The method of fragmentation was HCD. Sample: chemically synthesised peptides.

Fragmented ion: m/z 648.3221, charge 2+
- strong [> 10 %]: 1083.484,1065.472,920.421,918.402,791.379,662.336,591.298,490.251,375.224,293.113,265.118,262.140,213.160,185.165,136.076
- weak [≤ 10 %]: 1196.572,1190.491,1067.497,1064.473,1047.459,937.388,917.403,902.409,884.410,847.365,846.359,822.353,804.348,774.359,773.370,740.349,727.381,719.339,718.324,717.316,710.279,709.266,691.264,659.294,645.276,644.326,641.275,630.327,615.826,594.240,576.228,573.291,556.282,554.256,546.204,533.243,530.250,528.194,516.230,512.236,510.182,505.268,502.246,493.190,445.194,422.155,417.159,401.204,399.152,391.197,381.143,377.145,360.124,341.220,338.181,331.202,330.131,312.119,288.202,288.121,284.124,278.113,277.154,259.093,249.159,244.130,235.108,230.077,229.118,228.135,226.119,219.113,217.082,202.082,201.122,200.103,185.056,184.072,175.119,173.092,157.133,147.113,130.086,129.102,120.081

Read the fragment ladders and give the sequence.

The precursor at m/z 648.3221, charge 2+, has a neutral mass of 1294.630 Da.

From a start of water plus a proton (19.018), the y ions read from the C-terminal end:
y1 147.113: +128.095 = K
y2 262.140: +115.027 = D
y3 375.224: +113.084 = L/I
y4 490.251: +115.027 = D
y5 591.298: +101.047 = T
y6 662.336: +71.038 = A
y7 791.379: +129.043 = E
y8 920.421: +129.042 = E
y9 1083.484: +163.063 = Y
y10 1196.572: +113.088 = L/I
Spacing between the final y ion and MH+: 99.06 = V

We read the b series from the N-terminus, starting from a proton (1.007):
b2 213.160: +212.153 = perhaps L/I + V (order unknown)
b4 505.268: +292.108 = perhaps E + Y (order unknown)

The matching sequence is VIYEEATDLDK, which has a calculated mass of 1294.629 Da. These steps cannot tell L from I.

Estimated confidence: firm, 99%
Interpreted peaks: 147.113 y1, 262.140 y2, 375.224 y3, 490.251 y4, 591.298 y5, 662.336 y6, 791.379 y7, 920.421 y8, 1083.484 y9, 1196.572 y10, 213.160 b2, 505.268 b4, 129.102 y1-H2O, 130.086 y1-NH3, 244.130 y2-H2O, 573.291 y5-H2O, 644.326 y6-H2O, 773.370 y7-H2O, 774.359 y7-NH3, 902.409 y8-H2O, 1065.472 y9-H2O, 533.243 y9-H2O²⁺, 185.165 a2, 173.092 AT internal, 201.122 DL-CO internal, 217.082 TD internal, 229.118 DL internal, 249.159 IY-CO internal, 259.093 EE internal, 265.118 YE-CO internal, 277.154 IY internal, 288.121 ATD internal, 293.113 YE internal, 312.119 EEA-H2O internal, 330.131 EEA internal, 401.204 ATDL internal, 417.159 EATD internal, 422.155 YEE internal, 445.194 TDLD internal, 493.190 YEEA internal, 136.076 imm Y